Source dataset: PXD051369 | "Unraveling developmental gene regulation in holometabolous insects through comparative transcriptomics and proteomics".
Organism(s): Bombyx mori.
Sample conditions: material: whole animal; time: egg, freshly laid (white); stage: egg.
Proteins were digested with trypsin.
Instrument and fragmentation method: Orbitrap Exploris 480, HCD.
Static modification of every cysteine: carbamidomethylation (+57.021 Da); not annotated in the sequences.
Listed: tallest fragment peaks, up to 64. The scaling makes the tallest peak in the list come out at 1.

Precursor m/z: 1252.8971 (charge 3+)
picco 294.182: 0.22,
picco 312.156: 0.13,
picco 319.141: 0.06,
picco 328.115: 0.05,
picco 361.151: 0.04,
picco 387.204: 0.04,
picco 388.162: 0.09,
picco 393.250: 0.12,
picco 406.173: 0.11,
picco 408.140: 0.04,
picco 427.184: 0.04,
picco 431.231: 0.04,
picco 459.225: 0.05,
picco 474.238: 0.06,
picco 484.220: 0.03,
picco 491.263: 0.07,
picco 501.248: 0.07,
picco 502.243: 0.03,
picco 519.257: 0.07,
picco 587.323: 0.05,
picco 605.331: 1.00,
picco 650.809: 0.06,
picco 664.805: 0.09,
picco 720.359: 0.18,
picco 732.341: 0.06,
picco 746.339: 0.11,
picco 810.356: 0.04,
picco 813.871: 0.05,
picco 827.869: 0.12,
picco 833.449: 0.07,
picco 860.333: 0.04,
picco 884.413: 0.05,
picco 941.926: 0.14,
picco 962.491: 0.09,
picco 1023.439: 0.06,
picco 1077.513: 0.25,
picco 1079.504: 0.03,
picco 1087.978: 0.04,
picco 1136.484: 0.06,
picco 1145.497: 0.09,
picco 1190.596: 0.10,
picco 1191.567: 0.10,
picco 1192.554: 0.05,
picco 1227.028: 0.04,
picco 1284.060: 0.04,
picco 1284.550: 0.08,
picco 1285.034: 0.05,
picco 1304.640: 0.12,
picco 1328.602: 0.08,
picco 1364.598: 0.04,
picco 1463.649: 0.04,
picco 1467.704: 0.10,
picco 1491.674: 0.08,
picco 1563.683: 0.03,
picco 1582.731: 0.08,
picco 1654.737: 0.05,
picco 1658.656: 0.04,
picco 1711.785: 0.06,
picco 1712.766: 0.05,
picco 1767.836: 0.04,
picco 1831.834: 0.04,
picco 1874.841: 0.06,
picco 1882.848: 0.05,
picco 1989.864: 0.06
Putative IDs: {"GFNSLLGSHYDHYYLDYEDYNIDEIDPDVFK": "99%"}
Mods: none | Formula: C173H234N38O57 | Theoretical neutral mass: 3755.6580 Da | Precursor mass error: +3.1 ppm | Explained intensity: 79% | Cleavages seen: 20 of 30 | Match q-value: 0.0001 | Order taken from the database: G1-N3, L6-H12, P27-D28, F30-K31
Peak labels: 294.182 y(2) | 312.156 int. PDV | 319.141 b(3) | 328.115 int. DPD | 388.162 b(4)-18 | 393.250 y(3) | 406.173 b(4) | 408.140 int. DYE | 427.184 int. DPDV | 459.225 int. PDVF | 491.263 a(5) | 501.248 b(5)-18 | 519.257 b(5) | 587.323 y(5)-18 | 605.331 y(5) | 664.805 b(12)^2 | 720.359 y(6) | 746.339 b(13)^2 | 827.869 b(14)^2 | 833.449 y(7) | 884.413 b(15)^2 | 941.926 b(16)^2 | 962.491 y(8) | 1077.513 y(9) | 1087.978 b(18)^2 | 1136.484 b(19)-18^2 | 1145.497 b(19)^2 | 1190.596 y(10) | 1227.028 b(20)^2 | 1304.640 y(11) | 1328.602 b(12) | 1467.704 y(12) | 1491.674 b(13) | 1582.731 y(13) | 1654.737 b(14) | 1711.785 y(14) | 1874.841 y(15) | 1882.848 b(16) | 1989.864 y(16)